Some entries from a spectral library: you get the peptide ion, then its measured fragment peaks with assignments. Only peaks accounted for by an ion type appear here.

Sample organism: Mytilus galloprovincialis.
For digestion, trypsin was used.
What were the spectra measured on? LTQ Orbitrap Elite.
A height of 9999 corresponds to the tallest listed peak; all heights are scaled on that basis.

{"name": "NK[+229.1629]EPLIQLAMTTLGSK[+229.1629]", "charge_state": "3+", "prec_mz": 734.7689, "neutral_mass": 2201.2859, "Mz": [101.070, 102.055, 230.170, 376.275, 463.307, 472.307, 502.319, 520.329, 601.352, 633.412, 783.490, 811.488, 835.504, 924.566, 966.543, 1037.579, 1052.628], "intensity": [966, 896, 9999, 3237, 870, 2385, 661, 6040, 3978, 3812, 2251, 4015, 2084, 1204, 890, 944, 765], "assignment": ["Q immonium", "E immonium", "whole tag", "y1", "y2", "b2", "y3-H2O", "y3", "b3", "y4", "a5", "b5", "y6", "b6", "y7", "y8", "b7"]}
Assignment confidence: 99%